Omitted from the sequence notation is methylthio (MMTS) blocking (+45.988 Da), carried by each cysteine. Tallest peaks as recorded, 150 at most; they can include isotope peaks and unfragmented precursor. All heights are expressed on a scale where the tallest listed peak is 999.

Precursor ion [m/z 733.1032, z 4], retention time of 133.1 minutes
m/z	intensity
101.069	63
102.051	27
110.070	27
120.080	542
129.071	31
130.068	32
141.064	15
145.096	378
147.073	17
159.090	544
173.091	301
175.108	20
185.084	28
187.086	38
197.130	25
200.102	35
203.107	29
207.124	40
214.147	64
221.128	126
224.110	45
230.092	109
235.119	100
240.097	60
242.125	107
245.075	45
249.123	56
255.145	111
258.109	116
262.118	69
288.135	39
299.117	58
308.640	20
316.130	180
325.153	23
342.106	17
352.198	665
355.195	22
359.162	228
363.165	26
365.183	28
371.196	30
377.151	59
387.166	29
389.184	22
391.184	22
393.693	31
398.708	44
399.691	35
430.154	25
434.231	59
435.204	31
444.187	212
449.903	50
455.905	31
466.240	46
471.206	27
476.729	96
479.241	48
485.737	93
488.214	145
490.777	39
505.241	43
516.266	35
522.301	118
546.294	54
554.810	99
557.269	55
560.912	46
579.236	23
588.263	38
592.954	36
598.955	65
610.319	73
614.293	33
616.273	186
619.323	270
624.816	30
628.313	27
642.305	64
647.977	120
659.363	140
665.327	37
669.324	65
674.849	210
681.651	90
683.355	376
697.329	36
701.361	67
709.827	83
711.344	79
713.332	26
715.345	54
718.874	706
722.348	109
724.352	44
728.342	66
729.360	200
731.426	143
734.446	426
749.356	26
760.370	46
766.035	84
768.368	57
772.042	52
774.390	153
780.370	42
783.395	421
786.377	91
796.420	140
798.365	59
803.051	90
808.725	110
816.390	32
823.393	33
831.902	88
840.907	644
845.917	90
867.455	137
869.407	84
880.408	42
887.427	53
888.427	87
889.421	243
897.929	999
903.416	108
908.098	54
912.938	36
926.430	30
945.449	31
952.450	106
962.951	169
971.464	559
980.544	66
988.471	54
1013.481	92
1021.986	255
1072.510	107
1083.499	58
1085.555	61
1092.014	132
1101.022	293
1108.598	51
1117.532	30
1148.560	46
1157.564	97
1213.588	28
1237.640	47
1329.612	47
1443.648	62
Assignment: TAWEQLGTTFNDEAQQ(deam)QLAHHGLPHV
Confidence in the match: fairly high, 95%
Also possible: none found
PTMs: deamidation on Q16 | Formula: C129H189N37O42 | Precursor mass error: +1.6 ppm | Backbone bonds with an ion: 21 of 25 | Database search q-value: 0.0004 | Protein: GLOBIN domain-containing protein (HPBE_LOCUS8958, A0A183FNA3) | Protein's organism: Heligmosomoides polygyrus | Order not fixed by the main ion series: T1-A2, W3-E4, G22-L23, H25-V26
Peaks accounted for:
| m/z | ion |
|---|---|
| 101.069 | immonium Q |
| 110.070 | immonium H |
| 120.080 | immonium F |
| 145.096 | a2 |
| 159.090 | immonium W |
| 173.091 | b2 |
| 200.102 | internal-AQ |
| 207.124 | internal-PH-CO |
| 221.128 | internal-TF-CO |
| 235.119 | internal-PH |
| 240.097 | internal-EQ-H2O |
| 245.075 | internal-DE |
| 249.123 | internal-TF |
| 255.145 | y2 |
| 258.109 | internal-EQ |
| 262.118 | internal-FN |
| 288.135 | internal-WE-CO |
| 316.130 | internal-WE |
| 352.198 | y3 |
| 363.165 | internal-TFN |
| 387.166 | internal-AWE |
| 430.154 | internal-NDEA |
| 434.231 | y8²⁺ |
| 444.187 | internal-WEQ |
| 455.905 | y12³⁺ |
| 488.214 | b4 |
| 490.777 | y9²⁺ |
| 522.301 | y5 |
| 546.294 | y10-NH3²⁺ |
| 557.269 | internal-WEQL |
| 598.955 | y16³⁺ |
| 616.273 | b5 |
| 619.323 | y11²⁺ |
| 647.977 | y17³⁺ |
| 659.363 | y6 |
| 683.355 | y12²⁺ |
| 701.361 | a6 |
| 711.344 | b6-H2O |
| 715.345 | y19³⁺ |
| 718.874 | y13²⁺ |
| 729.360 | b6 |
| 768.368 | b7-H2O |
| 772.042 | y21³⁺ |
| 774.390 | y14-H2O²⁺ |
| 783.395 | y14²⁺ |
| 786.377 | b7 |
| 796.420 | y7 |
| 831.902 | y15-H2O²⁺ |
| 840.907 | y15²⁺ |
| 867.455 | y8 |
| 869.407 | b8-H2O |
| 887.427 | b8 |
| 889.421 | y16-NH3²⁺ |
| 897.929 | y16²⁺ |
| 962.951 | y17-NH3²⁺ |
| 971.464 | y17²⁺ |
| 980.544 | y9 |
| 988.471 | b9 |
| 1013.481 | y18-NH3²⁺ |
| 1021.986 | y18²⁺ |
| 1072.510 | y19²⁺ |
| 1092.014 | y20-H2O²⁺ |
| 1101.022 | y20²⁺ |
| 1108.598 | y10 |
| 1117.532 | b10-H2O |
| 1148.560 | y21-H2O²⁺ |
| 1157.564 | y21²⁺ |
| 1237.640 | y11 |
| 1329.612 | b24-NH3²⁺ |

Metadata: The sample material stems from Heligmosomoides polygyrus bakeri. Experimental condition: material: excretory-secretory products; time: L4 stage (6 days post infection). Digestion: trypsin. Instrument for these spectra: LTQ Orbitrap Elite.